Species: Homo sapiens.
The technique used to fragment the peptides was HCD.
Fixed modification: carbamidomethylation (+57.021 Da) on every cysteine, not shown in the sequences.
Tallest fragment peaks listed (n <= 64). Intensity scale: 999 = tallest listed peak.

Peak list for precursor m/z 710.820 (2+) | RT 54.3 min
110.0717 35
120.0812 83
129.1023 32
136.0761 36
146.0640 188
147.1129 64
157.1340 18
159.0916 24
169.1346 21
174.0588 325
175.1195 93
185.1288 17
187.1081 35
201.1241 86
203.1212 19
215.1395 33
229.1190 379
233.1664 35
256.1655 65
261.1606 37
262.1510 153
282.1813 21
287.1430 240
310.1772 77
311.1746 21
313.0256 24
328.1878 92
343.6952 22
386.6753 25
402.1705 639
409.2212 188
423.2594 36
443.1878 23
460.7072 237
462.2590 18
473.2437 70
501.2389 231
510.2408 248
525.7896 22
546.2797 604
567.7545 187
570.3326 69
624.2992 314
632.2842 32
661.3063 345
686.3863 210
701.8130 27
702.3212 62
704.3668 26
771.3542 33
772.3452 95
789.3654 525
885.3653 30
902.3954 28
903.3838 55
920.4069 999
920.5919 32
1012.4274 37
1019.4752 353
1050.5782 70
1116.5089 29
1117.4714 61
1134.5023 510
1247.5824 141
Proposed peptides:
* [Acetyl]-MLDVMQDHFSR (confident, 99%)
Mods: acetylation on the N-terminus | Chemical formula: C60H93N17O19S2 | Calculated monoisotopic mass: 1419.6275 Da | Protein's organism: Homo sapiens | Order not shown by the fragments: none
Fragment assignments:
175.1195  y1+
262.1510  y2+
409.2212  y3+
546.2797  y4+
661.3063  y5+
789.3654  y6+
920.4069  y7+
460.7072  y7++
1019.4752  y8+
510.2408  y8++
1134.5023  y9+
567.7545  y9++
1247.5824  y10+
624.2992  y10++
174.0588  b1+
287.1430  b2+
402.1705  b3+
501.2389  b4+
632.2842  b5+
1012.4274  b8+
771.3542  y6-H2O+
772.3452  y6-NH3+
386.6753  y6-NH3++
902.3954  y7-H2O+
903.3838  y7-NH3+
1117.4714  y9-NH3+
146.0640  a1+
473.2437  a4+
701.8130  parent-H2O++
201.1241  internal-LD-CO
229.1190  internal-LD
328.1878  internal-LDV
110.0717  Imm-H
120.0812  Imm-F